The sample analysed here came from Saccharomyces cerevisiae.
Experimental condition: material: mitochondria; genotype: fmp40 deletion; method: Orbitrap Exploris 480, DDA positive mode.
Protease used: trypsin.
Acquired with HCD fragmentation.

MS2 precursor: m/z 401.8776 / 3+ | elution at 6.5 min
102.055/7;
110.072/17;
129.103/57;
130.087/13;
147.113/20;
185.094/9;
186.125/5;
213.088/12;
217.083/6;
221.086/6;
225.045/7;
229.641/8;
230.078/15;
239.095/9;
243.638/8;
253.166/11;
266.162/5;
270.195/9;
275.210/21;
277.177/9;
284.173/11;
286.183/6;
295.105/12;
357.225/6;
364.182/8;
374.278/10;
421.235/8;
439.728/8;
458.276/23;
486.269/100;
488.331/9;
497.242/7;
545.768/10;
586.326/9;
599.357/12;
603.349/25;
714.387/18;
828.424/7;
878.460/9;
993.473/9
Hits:
1) IPDSELQHHK | confident
PTMs: none | Monoisotopic mass: 1202.6044 Da | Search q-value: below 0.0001 | Protein match: Lon protease homolog, mitochondrial (PIM1, P36775) | Taxon: Saccharomyces cerevisiae | Residues whose order the peaks leave open: S4-Q7
Identified fragments:
102.055/7 "imm E";
110.072/17 "imm H";
129.103/57 "y1-H2O";
130.087/13 "y1-NH3";
147.113/20 "y1";
185.094/9 "none";
186.125/5 "none";
213.088/12 "none";
217.083/6 "none";
221.086/6 "none";
225.045/7 "none";
229.641/8 "none";
230.078/15 "none";
239.095/9 "none";
243.638/8 "none";
253.166/11 "none";
266.162/5 "y2-H2O";
270.195/9 "none";
275.210/21 "none";
277.177/9 "none";
284.173/11 "y2";
286.183/6 "none";
295.105/12 "none";
357.225/6 "none";
364.182/8 "y9 3+";
374.278/10 "none";
421.235/8 "y3";
439.728/8 "y7 2+";
458.276/23 "none";
486.269/100 "none";
488.331/9 "none";
497.242/7 "y8 2+";
545.768/10 "y9 2+";
586.326/9 "none";
599.357/12 "none";
603.349/25 "none";
714.387/18 "none";
828.424/7 "none";
878.460/9 "none";
993.473/9 "y8"